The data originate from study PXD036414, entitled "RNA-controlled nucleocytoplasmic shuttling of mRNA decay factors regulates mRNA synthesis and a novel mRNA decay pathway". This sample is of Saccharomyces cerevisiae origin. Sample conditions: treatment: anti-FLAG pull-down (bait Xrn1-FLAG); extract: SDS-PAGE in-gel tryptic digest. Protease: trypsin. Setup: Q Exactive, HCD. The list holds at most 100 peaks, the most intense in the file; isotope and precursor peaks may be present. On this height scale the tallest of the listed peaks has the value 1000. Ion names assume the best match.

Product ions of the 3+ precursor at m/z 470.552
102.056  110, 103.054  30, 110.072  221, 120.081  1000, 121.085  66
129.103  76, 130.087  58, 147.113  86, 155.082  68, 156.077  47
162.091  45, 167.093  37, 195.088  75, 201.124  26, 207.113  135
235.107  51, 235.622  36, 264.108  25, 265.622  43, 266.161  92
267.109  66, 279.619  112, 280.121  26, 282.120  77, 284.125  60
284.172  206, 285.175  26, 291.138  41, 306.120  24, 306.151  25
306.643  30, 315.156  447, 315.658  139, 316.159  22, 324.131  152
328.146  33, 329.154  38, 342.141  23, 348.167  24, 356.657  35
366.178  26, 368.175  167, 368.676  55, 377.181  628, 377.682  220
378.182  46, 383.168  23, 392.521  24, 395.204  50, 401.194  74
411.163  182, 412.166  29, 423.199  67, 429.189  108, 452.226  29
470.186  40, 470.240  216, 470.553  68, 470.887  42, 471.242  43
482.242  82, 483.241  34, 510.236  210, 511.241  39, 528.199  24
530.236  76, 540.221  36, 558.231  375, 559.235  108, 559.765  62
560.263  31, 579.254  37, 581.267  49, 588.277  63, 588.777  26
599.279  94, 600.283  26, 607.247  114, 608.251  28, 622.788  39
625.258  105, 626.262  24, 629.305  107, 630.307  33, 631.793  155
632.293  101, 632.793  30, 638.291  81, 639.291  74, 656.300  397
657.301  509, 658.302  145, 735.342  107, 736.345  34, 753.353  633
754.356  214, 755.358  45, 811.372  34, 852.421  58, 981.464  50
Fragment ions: y1+ at 147.11; y2+ at 284.17; y3++ at 207.11; y4++ at 235.62; y5+ at 599.28; y6+ at 656.30; y7+ at 753.35; y7++ at 377.18; y8+ at 852.42; y9+ at 981.46; y10++ at 559.77; y11++ at 588.28; y11+++ at 392.52; y12++ at 631.79; b2+ at 235.11; b4+ at 429.19; b5+ at 558.23; b5++ at 279.62; b6+ at 657.30; b6++ at 329.15; b8+ at 811.37; y1-H2O+ at 129.10; y1-NH3+ at 130.09; y2-H2O+ at 266.16; y3-H2O+ at 395.20; y4-H2O+ at 452.23; y5-H2O+ at 581.27; y5-H2O++ at 291.14; y6-H2O+ at 638.29; y7-H2O+ at 735.34; y7-H2O++ at 368.18; y12-H2O++ at 622.79; b5-H2O+ at 540.22; a4+ at 401.19; a5+ at 530.24; a6+ at 629.31; p+++ at 470.55; int PG at 155.08; int GH-CO at 167.09; int GH at 195.09; int SGH-H2O at 264.11; int HE at 267.11; int SGH at 282.12; int PGE at 284.13; int GHE-H2O at 306.12; int GHE at 324.13; int HEV-H2O at 348.17; int HEV at 366.18; int SGHE at 411.16; int GHEV at 423.20; int PGEGE at 470.19; int PGEGEH at 607.25; Imm-E at 102.06; Imm-H at 110.07; Imm-F at 120.08; Imm-F M+1 at 121.09; b5++ M+1 at 280.12; y2+ M+1 at 285.18; y7-H2O++ M+1 at 368.68; y7++ M+1 at 377.68; y7++ M+2 at 378.18; int SGHE M+1 at 412.17; p+++ M+1 at 470.89; b5+ M+1 at 559.24; y10++ M+1 at 560.26; y11++ M+1 at 588.78; y5+ M+1 at 600.28; int PGEGEH M+1 at 608.25; a6+ M+1 at 630.31; y12++ M+1 at 632.29; y12++ M+2 at 632.79; b6+ M+1 at 658.30; y7-H2O+ M+1 at 736.35; y7+ M+1 at 754.36; y7+ M+2 at 755.36
Rank 1: FSGHEVPGEGEHK (99%)
Modified residues: none | Theoretical neutral mass: 1408.6371 Da | Share of listed intensity explained: 82% | Backbone bonds with an ion: 12 of 12 | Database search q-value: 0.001 | From protein: 5'-3' exoribonuclease 1 (XRN1, P22147) | Location: 168-180 | Organism: Saccharomyces cerevisiae | Observed mass: 1408.634 Da | Termini: one end was not made by the enzyme